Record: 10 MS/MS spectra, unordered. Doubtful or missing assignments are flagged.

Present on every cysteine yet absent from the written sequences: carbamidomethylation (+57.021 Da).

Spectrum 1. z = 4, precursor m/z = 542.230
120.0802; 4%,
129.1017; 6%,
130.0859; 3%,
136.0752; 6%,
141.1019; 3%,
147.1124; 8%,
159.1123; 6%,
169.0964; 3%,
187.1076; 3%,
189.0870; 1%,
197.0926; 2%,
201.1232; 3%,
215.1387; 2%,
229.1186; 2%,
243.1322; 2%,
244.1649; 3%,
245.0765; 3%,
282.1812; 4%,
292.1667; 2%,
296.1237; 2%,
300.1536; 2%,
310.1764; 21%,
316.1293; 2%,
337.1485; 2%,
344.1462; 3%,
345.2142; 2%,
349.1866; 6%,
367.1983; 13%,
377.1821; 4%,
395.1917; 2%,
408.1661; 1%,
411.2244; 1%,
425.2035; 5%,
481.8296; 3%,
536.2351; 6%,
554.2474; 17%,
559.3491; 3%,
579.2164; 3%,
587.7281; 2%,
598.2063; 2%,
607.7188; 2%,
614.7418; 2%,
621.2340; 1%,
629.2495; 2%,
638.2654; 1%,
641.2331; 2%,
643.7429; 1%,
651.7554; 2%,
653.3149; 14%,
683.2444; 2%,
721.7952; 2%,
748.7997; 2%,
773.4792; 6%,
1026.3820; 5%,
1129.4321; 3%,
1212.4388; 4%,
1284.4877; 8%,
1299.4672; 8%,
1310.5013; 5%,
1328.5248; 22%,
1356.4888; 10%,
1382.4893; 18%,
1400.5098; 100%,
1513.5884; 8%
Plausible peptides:
- TSQNSELNNMQDLVEDYK with a calcium ion in place of two protons (+37.947 Da) (unlocalised): low, 40%
Identified fragments: b12 at 1400.51 | y2 at 310.18 | b12-H2O at 1382.49 | y4 at 554.25 | y5 at 653.31 | y1 at 147.11 | b13 at 1513.59 | imm Y at 136.08 | y4-H2O at 536.24 | y1-H2O at 129.10 | y3 at 425.20 | b9 at 1026.38 | int(ED) at 245.08 | int(VED) at 344.15 | y1-NH3 at 130.09 | int(DL-CO) at 201.12 | y2-H2O at 292.17 | int(DL) at 229.12 | b2 at 189.09

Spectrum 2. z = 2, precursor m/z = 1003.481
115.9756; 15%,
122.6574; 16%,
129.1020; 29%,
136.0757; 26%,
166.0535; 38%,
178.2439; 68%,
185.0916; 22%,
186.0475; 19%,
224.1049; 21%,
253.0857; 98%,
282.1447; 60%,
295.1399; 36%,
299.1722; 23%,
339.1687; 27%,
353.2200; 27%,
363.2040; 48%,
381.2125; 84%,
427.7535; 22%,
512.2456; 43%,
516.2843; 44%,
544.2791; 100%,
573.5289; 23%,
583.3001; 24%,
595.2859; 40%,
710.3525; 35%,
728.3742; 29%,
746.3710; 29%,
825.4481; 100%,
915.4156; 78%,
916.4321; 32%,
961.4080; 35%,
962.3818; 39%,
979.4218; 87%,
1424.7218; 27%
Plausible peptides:
- TTPPSVYPLAPGSAAQTNSM[Oxidation]: high, 90%
Chemical formula: C86H136N22O31S
Cleavages seen: 5 of 19
Identified fragments: int(PPSVY) at 544.28 | y2 at 253.09 | y10 at 979.42 | int(PPSV) at 381.21 | y10-CH4SO at 915.42 | b3-H2O at 282.14 | int(PGSAAQ) at 512.25 | y10-NH3 at 962.38 | y1 at 166.05 | y10-H2O at 961.41 | b7-H2O at 728.37 | b7 at 746.37 | imm Y at 136.08 | b6 at 583.30 | b2-H2O at 185.09

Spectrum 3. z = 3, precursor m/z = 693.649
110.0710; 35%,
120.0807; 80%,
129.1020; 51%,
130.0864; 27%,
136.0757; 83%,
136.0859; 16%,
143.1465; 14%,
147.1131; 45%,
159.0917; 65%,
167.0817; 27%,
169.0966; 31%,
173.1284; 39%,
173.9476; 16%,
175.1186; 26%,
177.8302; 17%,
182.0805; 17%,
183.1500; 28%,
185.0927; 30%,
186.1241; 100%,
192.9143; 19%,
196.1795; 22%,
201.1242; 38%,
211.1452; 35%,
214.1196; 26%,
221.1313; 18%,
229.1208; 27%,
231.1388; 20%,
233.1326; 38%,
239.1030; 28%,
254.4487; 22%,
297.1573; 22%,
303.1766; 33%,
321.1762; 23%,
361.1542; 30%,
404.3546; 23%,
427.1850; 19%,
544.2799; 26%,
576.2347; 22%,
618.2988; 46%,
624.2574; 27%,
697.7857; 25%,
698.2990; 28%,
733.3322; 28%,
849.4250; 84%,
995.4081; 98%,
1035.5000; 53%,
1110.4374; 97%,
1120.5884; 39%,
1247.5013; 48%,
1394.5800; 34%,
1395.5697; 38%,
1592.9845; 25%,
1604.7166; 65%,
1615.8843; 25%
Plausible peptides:
- NVM[Oxidation]IPIFHDMMDWEQR at M+1: very high, 99%
Chemical formula: C91H136N24O26S3
Cleavages seen: 11 of 15
Identified fragments: a2 at 186.12 | y7 at 995.41 | y8 at 1110.44 | imm F at 120.08 | imm W at 159.09 | y12 at 1604.72 | y9 at 1247.50 | y4 at 618.30 | int(IP) at 211.15 | imm H at 110.07 | y10 at 1394.58 | y2 at 303.18 | b3 at 361.15 | y5 at 733.33 | int(IP-CO) at 183.15 | y9(2+) at 624.26 | y1 at 175.12 | b2 at 214.12 | y10(2+) at 697.79 | b3-CH4SO at 297.16

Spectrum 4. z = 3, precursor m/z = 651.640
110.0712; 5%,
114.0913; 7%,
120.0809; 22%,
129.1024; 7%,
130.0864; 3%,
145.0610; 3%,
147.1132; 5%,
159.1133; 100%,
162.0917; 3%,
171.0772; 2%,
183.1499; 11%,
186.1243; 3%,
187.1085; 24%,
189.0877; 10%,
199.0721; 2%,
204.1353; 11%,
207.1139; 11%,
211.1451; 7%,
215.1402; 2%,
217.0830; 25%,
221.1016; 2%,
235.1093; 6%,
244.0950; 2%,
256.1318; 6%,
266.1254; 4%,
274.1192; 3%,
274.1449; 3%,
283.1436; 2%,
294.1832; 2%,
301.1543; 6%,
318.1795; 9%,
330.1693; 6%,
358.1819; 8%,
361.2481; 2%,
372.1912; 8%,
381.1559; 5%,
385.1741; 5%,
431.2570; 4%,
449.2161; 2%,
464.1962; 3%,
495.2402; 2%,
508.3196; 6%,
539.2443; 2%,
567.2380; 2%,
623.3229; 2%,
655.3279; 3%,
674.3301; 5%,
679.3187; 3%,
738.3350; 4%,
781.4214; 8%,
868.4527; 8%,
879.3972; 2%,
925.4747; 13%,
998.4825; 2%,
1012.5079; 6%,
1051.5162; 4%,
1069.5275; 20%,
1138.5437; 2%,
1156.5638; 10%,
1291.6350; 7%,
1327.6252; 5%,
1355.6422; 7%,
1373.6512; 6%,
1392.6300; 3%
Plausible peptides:
- ESVMERQRQEEVSCGK at M+1: moderate, 75%
Identified fragments: b2 at 217.08 | y2-NH3 at 187.11 | y2 at 204.14 | a2 at 189.09 | y1-H2O at 129.10 | y1 at 147.11 | y1-NH3 at 130.09 | y6 at 679.32 | y2-H2O at 186.12 | b8-H2O at 998.48 | b2-H2O at 199.07

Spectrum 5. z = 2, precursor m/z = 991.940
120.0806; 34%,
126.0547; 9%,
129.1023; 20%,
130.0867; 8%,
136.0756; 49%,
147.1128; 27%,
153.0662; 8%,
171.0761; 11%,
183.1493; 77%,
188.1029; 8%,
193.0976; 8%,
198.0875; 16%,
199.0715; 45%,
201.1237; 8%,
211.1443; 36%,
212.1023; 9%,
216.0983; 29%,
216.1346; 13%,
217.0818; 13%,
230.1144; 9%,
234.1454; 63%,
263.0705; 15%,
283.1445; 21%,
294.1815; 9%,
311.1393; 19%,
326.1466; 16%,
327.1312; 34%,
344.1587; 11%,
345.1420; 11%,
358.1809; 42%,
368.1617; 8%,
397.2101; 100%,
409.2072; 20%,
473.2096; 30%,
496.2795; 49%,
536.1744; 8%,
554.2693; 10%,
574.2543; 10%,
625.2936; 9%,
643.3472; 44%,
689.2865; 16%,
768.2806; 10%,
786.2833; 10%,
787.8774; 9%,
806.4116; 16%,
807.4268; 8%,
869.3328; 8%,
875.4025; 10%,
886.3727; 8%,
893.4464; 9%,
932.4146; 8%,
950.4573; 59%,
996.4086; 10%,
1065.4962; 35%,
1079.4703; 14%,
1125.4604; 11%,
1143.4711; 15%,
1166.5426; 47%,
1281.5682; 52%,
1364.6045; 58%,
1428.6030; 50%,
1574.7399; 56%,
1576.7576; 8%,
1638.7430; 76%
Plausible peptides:
- QSEDGSEREFEENGLEK: very low, 15%
- ESHMVDDASEELKN[Deamidated]YSK: very low, 10%
- ESHMVDDASEELKNYSK at M+1: very low, 10%
Identified fragments (first sequence): y14 at 1638.74 | b2-NH3 at 199.07 | b3-H2O at 327.13 | imm F at 120.08 | b2 at 216.10 | y1 at 147.11 | y1-H2O at 129.10 | b2-H2O at 198.09 | b3 at 345.14 | a2 at 188.10 | y1-NH3 at 130.09

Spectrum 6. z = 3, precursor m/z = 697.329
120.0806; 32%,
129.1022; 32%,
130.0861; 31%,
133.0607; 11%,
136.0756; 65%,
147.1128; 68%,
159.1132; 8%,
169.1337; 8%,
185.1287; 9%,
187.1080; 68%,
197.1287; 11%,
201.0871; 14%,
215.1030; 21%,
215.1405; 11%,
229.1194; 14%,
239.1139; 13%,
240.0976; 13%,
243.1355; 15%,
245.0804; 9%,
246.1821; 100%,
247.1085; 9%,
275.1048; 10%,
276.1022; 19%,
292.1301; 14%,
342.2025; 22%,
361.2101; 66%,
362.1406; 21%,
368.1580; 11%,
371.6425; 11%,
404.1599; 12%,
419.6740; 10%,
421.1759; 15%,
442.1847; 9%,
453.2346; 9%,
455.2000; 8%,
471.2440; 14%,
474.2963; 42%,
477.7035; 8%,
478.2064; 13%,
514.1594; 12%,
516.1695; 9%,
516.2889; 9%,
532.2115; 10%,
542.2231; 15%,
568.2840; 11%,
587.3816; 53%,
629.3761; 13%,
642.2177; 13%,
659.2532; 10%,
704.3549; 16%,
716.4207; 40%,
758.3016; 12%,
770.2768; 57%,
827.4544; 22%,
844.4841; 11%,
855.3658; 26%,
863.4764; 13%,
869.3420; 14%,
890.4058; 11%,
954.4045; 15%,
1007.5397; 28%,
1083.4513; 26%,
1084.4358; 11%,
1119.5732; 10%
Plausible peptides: none found

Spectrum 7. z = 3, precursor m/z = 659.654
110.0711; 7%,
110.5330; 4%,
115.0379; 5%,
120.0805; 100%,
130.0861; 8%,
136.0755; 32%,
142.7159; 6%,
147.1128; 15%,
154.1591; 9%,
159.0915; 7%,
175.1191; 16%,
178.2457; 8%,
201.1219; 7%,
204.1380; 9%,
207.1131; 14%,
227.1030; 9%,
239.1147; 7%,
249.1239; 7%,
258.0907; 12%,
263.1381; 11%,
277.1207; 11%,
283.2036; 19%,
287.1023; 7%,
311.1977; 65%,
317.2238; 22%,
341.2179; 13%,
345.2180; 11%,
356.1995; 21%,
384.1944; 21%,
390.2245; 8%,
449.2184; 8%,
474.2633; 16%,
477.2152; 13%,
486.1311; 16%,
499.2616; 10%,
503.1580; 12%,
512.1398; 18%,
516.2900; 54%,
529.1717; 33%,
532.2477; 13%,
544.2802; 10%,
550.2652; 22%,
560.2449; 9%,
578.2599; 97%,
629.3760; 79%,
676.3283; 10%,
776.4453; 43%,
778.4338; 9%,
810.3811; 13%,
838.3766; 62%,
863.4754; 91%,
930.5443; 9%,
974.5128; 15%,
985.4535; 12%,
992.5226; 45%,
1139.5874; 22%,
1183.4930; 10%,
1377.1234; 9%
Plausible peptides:
- THN[Ammonia-loss]LEPYFESFINNLR: moderate, 70%
Identified fragments: imm F at 120.08 | b5 at 578.26 | y7 at 863.48 | y5 at 629.38 | b7 at 838.38 | y4 at 516.29 | y8 at 992.52 | y6 at 776.45 | imm Y at 136.08 | a5 at 550.27 | y9 at 1139.59 | y1 at 175.12 | y8-H2O at 974.51 | int(HN[Ammonia-loss]LE) at 477.22 | a7 at 810.38 | b8 at 985.45 | int(FE) at 277.12 | y4-NH3 at 499.26 | b5-H2O at 560.24 | int(EP) at 227.10 | b4 at 449.22 | int(FE-CO) at 249.12 | b2 at 239.11 | imm H at 110.07

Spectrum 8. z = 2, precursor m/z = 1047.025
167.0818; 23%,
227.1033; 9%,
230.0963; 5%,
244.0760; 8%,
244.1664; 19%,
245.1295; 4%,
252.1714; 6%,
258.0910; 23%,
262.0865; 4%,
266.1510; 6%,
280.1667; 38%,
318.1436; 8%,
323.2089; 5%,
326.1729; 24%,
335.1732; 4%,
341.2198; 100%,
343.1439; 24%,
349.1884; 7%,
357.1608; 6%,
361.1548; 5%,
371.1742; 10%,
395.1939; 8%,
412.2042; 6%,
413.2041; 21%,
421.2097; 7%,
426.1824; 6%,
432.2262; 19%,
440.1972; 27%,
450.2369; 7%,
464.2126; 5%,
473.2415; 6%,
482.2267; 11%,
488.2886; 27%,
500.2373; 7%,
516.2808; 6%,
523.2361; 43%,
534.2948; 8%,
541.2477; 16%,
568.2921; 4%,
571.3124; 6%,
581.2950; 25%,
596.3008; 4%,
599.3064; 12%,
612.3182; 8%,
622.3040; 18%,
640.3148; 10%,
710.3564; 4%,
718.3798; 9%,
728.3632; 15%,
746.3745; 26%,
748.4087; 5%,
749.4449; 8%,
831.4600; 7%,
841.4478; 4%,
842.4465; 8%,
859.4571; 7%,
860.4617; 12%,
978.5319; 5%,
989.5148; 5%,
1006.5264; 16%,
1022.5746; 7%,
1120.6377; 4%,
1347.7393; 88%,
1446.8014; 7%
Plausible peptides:
- N[Deamidated]SNVETLKM[Oxidation]EVISLQNEK: low, 40%
- VPTDDPLRKMAEYLDSSR: very low, 15%
Identified fragments (first sequence): y6 at 718.38 | y7 at 831.46 | y4-H2O at 500.24 | y17(2+) at 989.51

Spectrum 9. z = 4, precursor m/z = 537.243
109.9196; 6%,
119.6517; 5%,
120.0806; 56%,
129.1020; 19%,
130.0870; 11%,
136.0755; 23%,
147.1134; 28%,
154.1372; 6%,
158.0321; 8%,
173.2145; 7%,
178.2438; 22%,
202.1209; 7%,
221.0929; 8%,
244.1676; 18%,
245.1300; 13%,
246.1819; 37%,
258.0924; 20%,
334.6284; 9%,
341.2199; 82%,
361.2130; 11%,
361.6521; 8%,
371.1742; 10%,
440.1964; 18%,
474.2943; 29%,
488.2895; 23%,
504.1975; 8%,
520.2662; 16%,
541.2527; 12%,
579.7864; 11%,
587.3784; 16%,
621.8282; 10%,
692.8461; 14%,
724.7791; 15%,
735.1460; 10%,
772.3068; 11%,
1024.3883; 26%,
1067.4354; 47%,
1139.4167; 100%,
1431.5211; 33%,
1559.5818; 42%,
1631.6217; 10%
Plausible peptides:
- DQMQQQLNDYEQLLDVK and a potassium ion in place of a proton (+37.956 Da), position not fixed by the fragments: high, 90%
Identified fragments: b9 at 1139.42 | b12 at 1559.58 | y2 at 246.18 | b11 at 1431.52 | y4 at 474.29 | y1 at 147.11 | b8 at 1024.39 | imm Y at 136.08 | y1-H2O at 129.10 | y5 at 587.38 | y3 at 361.21 | y1-NH3 at 130.09

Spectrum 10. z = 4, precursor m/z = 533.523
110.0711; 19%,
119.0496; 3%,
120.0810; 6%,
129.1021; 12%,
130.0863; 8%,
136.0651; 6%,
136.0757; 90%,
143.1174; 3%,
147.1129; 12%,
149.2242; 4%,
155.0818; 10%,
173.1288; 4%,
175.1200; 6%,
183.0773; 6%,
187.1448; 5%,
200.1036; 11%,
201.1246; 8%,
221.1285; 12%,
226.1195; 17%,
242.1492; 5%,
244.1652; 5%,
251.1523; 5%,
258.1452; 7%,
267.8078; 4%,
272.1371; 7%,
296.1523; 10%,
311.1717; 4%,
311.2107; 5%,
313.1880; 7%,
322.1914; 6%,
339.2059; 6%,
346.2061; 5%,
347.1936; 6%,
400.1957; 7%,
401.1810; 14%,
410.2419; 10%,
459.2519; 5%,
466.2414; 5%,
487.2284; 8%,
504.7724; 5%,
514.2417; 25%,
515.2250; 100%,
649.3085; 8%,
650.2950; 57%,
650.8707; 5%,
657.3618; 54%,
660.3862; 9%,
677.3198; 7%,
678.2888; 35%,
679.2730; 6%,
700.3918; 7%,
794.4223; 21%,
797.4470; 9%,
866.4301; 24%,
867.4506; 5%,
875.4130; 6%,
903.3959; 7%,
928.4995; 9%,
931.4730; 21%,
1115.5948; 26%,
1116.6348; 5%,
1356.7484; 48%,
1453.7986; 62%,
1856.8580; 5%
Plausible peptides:
- RDQ[Deamidated]NYPGAIAIHHPNVAEK: low, 50%
- RDQN[Deamidated]YPGAIAIHHPNVAEK: low, 45%
The peaks do not settle the modification site.
Identified fragments (first sequence): b4 at 515.23 | imm Y at 136.08 | y14 at 1453.80 | a5 at 650.30 | y6 at 657.36 | y13 at 1356.75 | b5 at 678.29 | y10 at 1115.59 | y7 at 794.42 | y8 at 931.47 | imm H at 110.07 | int(PGA) at 226.12 | b3 at 401.18 | y1-H2O at 129.10 | y1 at 147.11 | int(PGAIA) at 410.24 | int(PG) at 155.08 | a4 at 487.23 | y1-NH3 at 130.09 | b2 at 272.14 | y2-H2O at 258.15 | int(GAIA) at 313.19 | b8 at 903.40 | y3 at 347.19 | int(AIH) at 322.19 | int(PGAI) at 339.21 | int(GAI) at 242.15 | int(AIHH) at 459.25 | y8(2+) at 466.24 | int(IH) at 251.15 | int(PNV) at 311.17

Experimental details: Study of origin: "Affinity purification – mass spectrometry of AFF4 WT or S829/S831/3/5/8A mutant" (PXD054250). Sample organism: Homo sapiens. Digested with trypsin. The instrument was Orbitrap Fusion Lumos. Processing: isotope clusters collapsed and converted to charge 1; other peaks left as measured.